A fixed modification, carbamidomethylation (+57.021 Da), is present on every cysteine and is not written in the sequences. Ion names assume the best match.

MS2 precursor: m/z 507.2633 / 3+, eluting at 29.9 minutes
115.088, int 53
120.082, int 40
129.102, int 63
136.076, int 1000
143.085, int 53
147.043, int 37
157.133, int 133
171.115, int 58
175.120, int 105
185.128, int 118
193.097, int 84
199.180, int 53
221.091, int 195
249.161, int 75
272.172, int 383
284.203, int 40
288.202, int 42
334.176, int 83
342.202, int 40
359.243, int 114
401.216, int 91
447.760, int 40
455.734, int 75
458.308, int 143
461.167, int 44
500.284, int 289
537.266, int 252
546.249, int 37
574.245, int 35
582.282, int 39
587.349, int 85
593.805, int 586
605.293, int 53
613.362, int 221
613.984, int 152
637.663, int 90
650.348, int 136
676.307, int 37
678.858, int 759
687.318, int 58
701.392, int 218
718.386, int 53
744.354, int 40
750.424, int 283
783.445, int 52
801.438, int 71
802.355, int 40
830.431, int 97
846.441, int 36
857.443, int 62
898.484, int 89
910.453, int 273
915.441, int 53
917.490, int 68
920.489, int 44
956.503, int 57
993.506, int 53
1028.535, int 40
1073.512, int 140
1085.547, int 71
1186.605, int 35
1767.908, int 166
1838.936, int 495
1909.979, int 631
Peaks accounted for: 175.120 [y1 +R], 272.172 [y2 +P], 401.216 [y3 +E], 500.284 [y4 +V], 613.362 [y5 +I], 750.424 [y6 +H], 910.453 [y7 +C], 455.734 [y7^2+], 1073.512 [y8 +Y], 537.266 [y8^2+], 1186.605 [y9 +L], 593.805 [y9^2+], 650.348 [y10^2+ +I], 678.858 [y11^2+ +G], 221.091 [b2 +YG], 334.176 [b3 +I], 193.097 [a2], 342.202 [int IVE], 574.245 [int LYCH], 136.076 [Y immonium]
Peptide call: YGILYCHIVEPR
Probability correct: 0.99
Runners-up: -
Mods: only the fixed ones
Elemental formula: C70H106N18O18S
Bonds covered: 11 of 11
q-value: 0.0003
Taxon: Cucumis melo
Neutral mass: 1518.768 Da
Residues whose order the peaks leave open: none

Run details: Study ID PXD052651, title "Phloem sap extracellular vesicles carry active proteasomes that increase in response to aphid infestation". The sample material stems from Cucumis melo var. momordica. The digesting enzyme was trypsin. These spectra were measured on TripleTOF 5600.